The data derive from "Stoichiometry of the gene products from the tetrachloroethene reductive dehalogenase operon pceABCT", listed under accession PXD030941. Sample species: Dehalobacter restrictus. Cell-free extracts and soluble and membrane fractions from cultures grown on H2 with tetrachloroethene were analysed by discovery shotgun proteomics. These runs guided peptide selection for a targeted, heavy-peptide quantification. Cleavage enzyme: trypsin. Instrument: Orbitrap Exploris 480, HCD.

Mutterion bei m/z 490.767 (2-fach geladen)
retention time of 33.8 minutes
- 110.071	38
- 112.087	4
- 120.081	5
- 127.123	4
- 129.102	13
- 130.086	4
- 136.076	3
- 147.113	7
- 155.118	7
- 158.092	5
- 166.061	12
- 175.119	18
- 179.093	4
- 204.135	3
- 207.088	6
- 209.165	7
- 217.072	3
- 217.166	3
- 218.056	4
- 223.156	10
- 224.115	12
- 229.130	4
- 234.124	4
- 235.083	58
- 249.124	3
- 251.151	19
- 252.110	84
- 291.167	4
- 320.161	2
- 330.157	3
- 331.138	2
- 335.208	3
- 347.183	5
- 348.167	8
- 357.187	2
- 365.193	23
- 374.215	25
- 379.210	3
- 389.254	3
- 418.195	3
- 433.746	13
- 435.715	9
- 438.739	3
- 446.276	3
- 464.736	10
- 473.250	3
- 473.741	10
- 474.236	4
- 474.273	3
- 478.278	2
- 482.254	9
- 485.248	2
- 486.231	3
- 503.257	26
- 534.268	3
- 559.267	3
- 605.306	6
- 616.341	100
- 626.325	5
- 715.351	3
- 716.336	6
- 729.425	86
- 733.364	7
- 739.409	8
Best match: NHIIEGAAR
Match probability: 99%
Next best: -
Formula: C41H69N15O13 | Calculated monoisotopic mass: 979.5199 Da | Intensity explained: 73% | Cleavages seen: 6 of 8
Fragment ions:
- 110.071	38 imm(H)
- 112.087	4 imm(R-NH3)
- 120.081	5 unknown
- 127.123	4 unknown
- 129.102	13 unknown
- 130.086	4 unknown
- 136.076	3 unknown
- 147.113	7 unknown
- 155.118	7 unknown
- 158.092	5 y1-NH3
- 166.061	12 unknown
- 175.119	18 y1
- 179.093	4 unknown
- 204.135	3 unknown
- 207.088	6 unknown
- 209.165	7 unknown
- 217.072	3 unknown
- 217.166	3 unknown
- 218.056	4 unknown
- 223.156	10 internal-HI-CO
- 224.115	12 a2
- 229.130	4 y2-NH3
- 234.124	4 unknown
- 235.083	58 b2-NH3
- 249.124	3 unknown
- 251.151	19 internal-HI
- 252.110	84 b2
- 291.167	4 unknown
- 320.161	2 unknown
- 330.157	3 unknown
- 331.138	2 unknown
- 335.208	3 unknown
- 347.183	5 b3-H2O
- 348.167	8 b3-NH3
- 357.187	2 y4-NH3
- 365.193	23 b3
- 374.215	25 y4
- 379.210	3 unknown
- 389.254	3 unknown
- 418.195	3 unknown
- 433.746	13 y8++
- 435.715	9 unknown
- 438.739	3 unknown
- 446.276	3 unknown
- 464.736	10 unknown
- 473.250	3 unknown
- 473.741	10 unknown
- 474.236	4 unknown
- 474.273	3 unknown
- 478.278	2 b4
- 482.254	9 precursor-NH3++
- 485.248	2 y5-H2O
- 486.231	3 y5-NH3
- 503.257	26 y5
- 534.268	3 unknown
- 559.267	3 unknown
- 605.306	6 unknown
- 616.341	100 y6
- 626.325	5 unknown
- 715.351	3 unknown
- 716.336	6 unknown
- 729.425	86 y7
- 733.364	7 unknown
- 739.409	8 unknown